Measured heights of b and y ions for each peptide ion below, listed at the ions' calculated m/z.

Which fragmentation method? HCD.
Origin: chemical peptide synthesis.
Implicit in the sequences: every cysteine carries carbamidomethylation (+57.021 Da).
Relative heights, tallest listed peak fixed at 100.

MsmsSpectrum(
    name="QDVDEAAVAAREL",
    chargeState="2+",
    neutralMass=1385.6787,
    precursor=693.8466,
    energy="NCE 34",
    mz=[132.102, 244.093, 343.161, 417.246, 458.188, 488.283, 559.320, 587.231, 628.299, 658.388, 729.425, 800.462, 929.505, 1044.532, 1143.600, 1258.627],
    y=[3, 61, 25, 12, 6, 33, 92, 3, 9, 70, 100, 94, 53, 83, 39, 17],
    ann=["y(1)", "b(2)", "b(3)", "y(3)", "b(4)", "y(4)", "y(5)", "b(5)", "b(12)++", "y(6)", "y(7)", "y(8)", "y(9)", "y(10)", "y(11)", "y(12)"]
)

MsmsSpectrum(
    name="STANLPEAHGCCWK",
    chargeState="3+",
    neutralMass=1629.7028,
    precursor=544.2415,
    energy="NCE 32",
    mz=[147.113, 189.087, 333.192, 374.167, 424.171, 459.689, 487.251, 524.210, 572.737, 584.304, 629.279, 653.253, 686.300, 710.275, 721.819, 847.334, 918.371, 1047.413, 1144.466],
    y=[13, 20, 3, 2, 3, 8, 3, 5, 100, 3, 23, 2, 10, 20, 17, 16, 16, 6, 38],
    ann=["y(1)", "b(2)", "y(2)", "b(4)", "y(6)++", "y(7)++", "b(5)", "y(8)++", "y(9)++", "b(6)", "y(10)++", "y(4)", "y(11)++", "y(5)", "y(12)++", "y(6)", "y(7)", "y(8)", "y(9)"]
)

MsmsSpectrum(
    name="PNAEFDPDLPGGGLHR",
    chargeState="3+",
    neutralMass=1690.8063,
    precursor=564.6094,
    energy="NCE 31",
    mz=[175.119, 212.103, 270.156, 283.140, 298.667, 312.178, 347.193, 403.735, 412.183, 482.283, 509.775, 539.305, 559.251, 567.289, 596.326, 674.278, 693.379, 705.344, 806.463, 886.358, 999.442, 1018.543],
    y=[5, 7, 1, 5, 2, 2, 100, 6, 9, 2, 5, 9, 5, 1, 32, 32, 79, 1, 3, 33, 7, 2],
    ann=["y(1)", "b(2)", "y(5)++", "b(3)", "y(6)++", "y(2)", "y(7)++", "y(8)++", "b(4)", "y(4)", "y(10)++", "y(5)", "b(5)", "y(11)++", "y(6)", "b(6)", "y(7)", "y(13)++", "y(8)", "b(8)", "b(9)", "y(10)"]
)

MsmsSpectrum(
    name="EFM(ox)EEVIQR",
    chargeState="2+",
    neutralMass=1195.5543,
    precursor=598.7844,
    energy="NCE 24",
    mz=[175.119, 277.118, 303.178, 416.262, 424.154, 460.729, 515.330, 534.263, 553.196, 644.373, 682.239, 773.415, 781.307, 894.391, 920.451, 1022.450],
    y=[29, 9, 64, 100, 13, 60, 73, 16, 3, 62, 5, 94, 5, 3, 32, 1],
    ann=["y(1)", "b(2)", "y(2)", "y(3)", "b(3)", "y(7)++", "y(4)", "y(8)++", "b(4)", "y(5)", "b(5)", "y(6)", "b(6)", "b(7)", "y(7)", "b(8)"]
)

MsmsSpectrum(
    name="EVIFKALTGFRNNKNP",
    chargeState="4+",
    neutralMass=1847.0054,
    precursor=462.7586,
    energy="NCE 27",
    mz=[116.071, 229.118, 230.114, 445.236, 453.921, 473.746, 497.609, 502.944, 524.270, 540.639, 580.812, 616.331, 680.378, 753.912],
    y=[72, 13, 18, 9, 37, 42, 25, 100, 76, 44, 17, 60, 36, 20],
    ann=["y(1)", "b(2)", "y(2)", "y(7)++", "y(12)+++", "y(8)++", "b(13)+++", "y(13)+++", "y(9)++", "y(14)+++", "y(10)++", "y(11)++", "y(12)++", "y(13)++"]
)

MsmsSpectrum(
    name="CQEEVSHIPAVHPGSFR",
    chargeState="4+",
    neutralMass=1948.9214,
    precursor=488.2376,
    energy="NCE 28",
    mz=[175.119, 282.150, 289.096, 323.175, 350.680, 400.214, 406.556, 409.219, 418.139, 435.567, 435.674, 435.733, 463.219, 466.241, 468.590, 484.259, 492.216, 511.604, 540.801, 547.182, 554.618, 563.294, 576.261, 597.304, 625.795, 646.250, 652.847, 694.325, 700.353, 702.381, 733.282, 799.421, 870.341, 967.511, 983.425, 1151.515, 1250.583],
    y=[5, 55, 10, 1, 11, 2, 5, 2, 4, 6, 27, 3, 3, 19, 8, 100, 8, 10, 14, 5, 16, 83, 10, 4, 5, 2, 3, 2, 10, 2, 4, 1, 5, 9, 4, 1, 2],
    ann=["y(1)", "y(5)++", "b(2)", "y(9)+++", "y(6)++", "y(7)++", "y(11)+++", "y(3)", "b(3)", "y(12)+++", "b(7)++", "y(8)++", "b(12)+++", "y(4)", "y(13)+++", "y(9)++", "b(8)++", "y(14)+++", "y(10)++", "b(4)", "y(15)+++", "y(5)", "b(10)++", "y(16)+++", "b(11)++", "b(5)", "y(12)++", "b(12)++", "y(6)", "y(13)++", "b(6)", "y(7)", "b(7)", "y(9)", "b(8)", "b(10)", "b(11)"]
)

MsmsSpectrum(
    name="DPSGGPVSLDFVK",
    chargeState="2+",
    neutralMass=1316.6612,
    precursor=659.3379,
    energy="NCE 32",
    mz=[147.113, 213.087, 246.181, 300.119, 357.140, 393.250, 414.162, 452.761, 508.277, 601.824, 610.283, 621.361, 708.393, 807.461, 810.399, 904.514, 925.426, 961.535, 1018.557, 1105.589],
    y=[59, 82, 25, 44, 10, 33, 65, 41, 33, 43, 10, 22, 87, 18, 13, 94, 8, 60, 100, 94],
    ann=["y(1)", "b(2)", "y(2)", "b(3)", "b(4)", "y(3)", "b(5)", "y(8)++", "y(4)", "y(12)++", "b(7)", "y(5)", "y(6)", "y(7)", "b(9)", "y(8)", "b(10)", "y(9)", "y(10)", "y(11)"]
)

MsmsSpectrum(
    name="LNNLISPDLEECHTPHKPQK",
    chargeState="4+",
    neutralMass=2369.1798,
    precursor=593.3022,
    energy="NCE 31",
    mz=[147.113, 228.134, 279.164, 342.177, 372.224, 418.243, 455.261, 500.319, 501.917, 566.788, 568.345, 572.611, 601.621, 631.309, 655.377, 695.830, 734.431, 752.372, 809.886, 858.412, 901.928, 958.470],
    y=[24, 65, 8, 51, 35, 4, 21, 8, 6, 11, 12, 100, 47, 40, 6, 24, 19, 30, 24, 83, 71, 30],
    ann=["y(1)", "b(2)", "y(7)+++", "b(3)", "y(3)", "y(7)++", "b(4)", "y(4)", "y(12)+++", "y(9)++", "b(5)", "y(14)+++", "y(15)+++", "y(10)++", "b(6)", "y(11)++", "y(6)", "y(12)++", "y(13)++", "y(14)++", "y(15)++", "y(16)++"]
)

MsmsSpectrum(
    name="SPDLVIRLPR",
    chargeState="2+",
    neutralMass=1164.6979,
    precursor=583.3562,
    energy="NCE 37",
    mz=[175.119, 185.092, 272.172, 300.119, 377.258, 385.256, 413.203, 433.800, 491.314, 512.271, 539.840, 625.356, 654.441, 781.457, 981.620, 991.594],
    y=[47, 12, 16, 38, 7, 6, 17, 100, 15, 6, 15, 3, 7, 8, 4, 4],
    ann=["y(1)", "b(2)", "y(2)", "b(3)", "y(6)++", "y(3)", "b(4)", "y(7)++", "y(8)++", "b(5)", "y(9)++", "b(6)", "y(5)", "b(7)", "y(8)", "b(9)"]
)

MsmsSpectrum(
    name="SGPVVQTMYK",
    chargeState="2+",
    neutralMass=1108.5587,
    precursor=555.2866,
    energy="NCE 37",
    mz=[145.061, 147.113, 242.114, 310.176, 341.182, 440.250, 441.217, 483.260, 511.771, 542.264, 568.309, 669.357, 670.323, 769.391, 868.460, 965.512, 1022.534],
    y=[11, 26, 33, 51, 13, 3, 26, 19, 1, 45, 1, 1, 32, 100, 39, 6, 1],
    ann=["b(2)", "y(1)", "b(3)", "y(2)", "b(4)", "b(5)", "y(3)", "y(8)++", "y(9)++", "y(4)", "b(6)", "b(7)", "y(5)", "y(6)", "y(7)", "y(8)", "y(9)"]
)

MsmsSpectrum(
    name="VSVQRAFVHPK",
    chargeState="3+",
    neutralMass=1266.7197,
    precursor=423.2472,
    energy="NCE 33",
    mz=[147.113, 187.108, 244.166, 285.672, 381.224, 427.753, 480.293, 491.783, 541.317, 570.336, 584.833, 627.361, 698.398, 788.441, 854.500, 887.510],
    y=[14, 11, 100, 1, 6, 2, 1, 10, 28, 1, 95, 1, 2, 19, 1, 2],
    ann=["y(1)", "b(2)", "y(2)", "b(5)++", "y(3)", "y(7)++", "y(4)", "y(8)++", "y(9)++", "b(5)", "y(10)++", "y(5)", "y(6)", "b(7)", "y(7)", "b(8)"]
)

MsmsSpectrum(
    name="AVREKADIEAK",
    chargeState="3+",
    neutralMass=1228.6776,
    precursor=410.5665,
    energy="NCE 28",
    mz=[147.113, 171.113, 218.150, 292.679, 328.198, 347.193, 385.711, 442.253, 456.257, 460.277, 506.775, 530.293, 542.293, 575.304, 584.352, 646.341, 655.389, 770.416],
    y=[80, 16, 100, 14, 55, 17, 61, 19, 16, 40, 29, 25, 17, 67, 37, 42, 12, 23],
    ann=["y(1)", "b(2)", "y(2)", "b(5)++", "b(6)++", "y(3)", "b(7)++", "b(8)++", "b(4)", "y(4)", "b(9)++", "y(9)++", "b(10)++", "y(5)", "b(5)", "y(6)", "b(6)", "b(7)"]
)

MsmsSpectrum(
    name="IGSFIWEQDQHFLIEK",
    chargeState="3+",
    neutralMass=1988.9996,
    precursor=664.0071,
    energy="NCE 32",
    mz=[147.113, 171.113, 258.145, 276.155, 389.239, 405.213, 502.324, 579.301, 643.822, 649.392, 736.862, 786.451, 793.404, 866.938, 910.454, 914.509, 938.965, 1029.536, 1157.595, 1286.638, 1472.717],
    y=[33, 49, 68, 46, 28, 29, 16, 15, 21, 21, 100, 23, 43, 15, 12, 20, 32, 19, 36, 43, 35],
    ann=["y(1)", "b(2)", "b(3)", "y(2)", "y(3)", "b(4)", "y(4)", "y(9)++", "y(10)++", "y(5)", "y(11)++", "y(6)", "y(12)++", "y(13)++", "y(14)++", "y(7)", "y(15)++", "y(8)", "y(9)", "y(10)", "y(11)"]
)

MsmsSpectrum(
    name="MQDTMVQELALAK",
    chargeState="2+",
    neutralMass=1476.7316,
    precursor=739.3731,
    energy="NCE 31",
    mz=[147.113, 218.150, 260.106, 331.234, 375.133, 402.271, 476.181, 515.355, 607.221, 644.398, 673.853, 706.290, 772.456, 871.525, 963.391, 1002.565, 1103.613, 1147.512, 1218.640, 1346.698],
    y=[12, 21, 66, 22, 34, 30, 18, 20, 7, 21, 3, 3, 55, 66, 2, 39, 47, 1, 100, 6],
    ann=["y(1)", "y(2)", "b(2)", "y(3)", "b(3)", "y(4)", "b(4)", "y(5)", "b(5)", "y(6)", "y(12)++", "b(6)", "y(7)", "y(8)", "b(8)", "y(9)", "y(10)", "b(10)", "y(11)", "y(12)"]
)